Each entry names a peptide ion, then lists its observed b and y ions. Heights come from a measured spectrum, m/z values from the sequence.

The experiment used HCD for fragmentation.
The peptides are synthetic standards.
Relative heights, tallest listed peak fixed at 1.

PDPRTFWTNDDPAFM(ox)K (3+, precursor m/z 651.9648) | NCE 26
147.113 (0.18) <y1>
213.087 (0.58) <b2>
294.148 (0.11) <y2>
305.157 (0.14) <y5(2+)>
357.682 (0.03) <b6(2+)>
441.217 (0.09) <y3>
450.722 (0.18) <b7(2+)>
501.246 (0.15) <b8(2+)>
512.254 (0.03) <y4>
527.729 (0.09) <y9(2+)>
558.267 (0.15) <b9(2+)>
609.307 (0.97) <y5>
615.781 (0.13) <b10(2+)>
673.294 (0.48) <b11(2+)>
714.357 (0.16) <b6>
724.333 (0.17) <y6>
830.873 (0.05) <b14(2+)>
871.404 (1.00) <y14(2+)>
900.436 (0.14) <b7>
928.917 (0.07) <y15(2+)>
953.403 (0.27) <y8>
1001.484 (0.08) <b8>
1054.451 (0.14) <y9>

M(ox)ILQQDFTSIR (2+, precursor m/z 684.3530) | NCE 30
175.119 (0.14) <y1>
261.127 (0.60) <b2>
288.203 (0.05) <y2>
374.211 (0.57) <b3>
375.235 (0.12) <y3>
476.283 (0.13) <y4>
502.269 (0.05) <b4>
554.293 (0.04) <y9(2+)>
623.351 (0.27) <y5>
630.328 (0.03) <b5>
738.378 (0.35) <y6>
866.437 (0.65) <y7>
994.495 (0.88) <y8>
1107.579 (1.00) <y9>
1220.663 (0.05) <y10>

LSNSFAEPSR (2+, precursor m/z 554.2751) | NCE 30
175.119 (0.14) <y1>
201.123 (0.34) <b2>
315.166 (0.09) <b3>
359.204 (0.47) <y3>
402.198 (0.18) <b4>
454.217 (0.07) <y8(2+)>
488.246 (0.36) <y4>
559.283 (1.00) <y5>
706.352 (0.57) <y6>
793.384 (0.47) <y7>
907.427 (0.43) <y8>
994.459 (0.30) <y9>

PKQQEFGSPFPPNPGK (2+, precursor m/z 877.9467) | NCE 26
226.155 (0.24) <b2>
301.187 (0.53) <y3>
354.214 (0.15) <b3>
415.230 (0.03) <y4>
512.283 (0.12) <y5>
609.336 (1.00) <y6>
611.315 (0.27) <b5>
727.857 (0.03) <b13(2+)>
758.383 (0.20) <b6>
765.373 (0.16) <y14(2+)>
804.894 (0.04) <b15(2+)>
815.405 (0.11) <b7>
829.420 (0.17) <y15(2+)>
853.457 (0.30) <y8>
902.437 (0.27) <b8>
940.489 (0.19) <y9>
997.510 (0.31) <y10>
1144.579 (0.31) <y11>
1146.558 (0.58) <b10>
1273.621 (0.10) <y12>
1401.680 (0.11) <y13>
1454.706 (0.24) <b13>
1529.738 (0.05) <y14>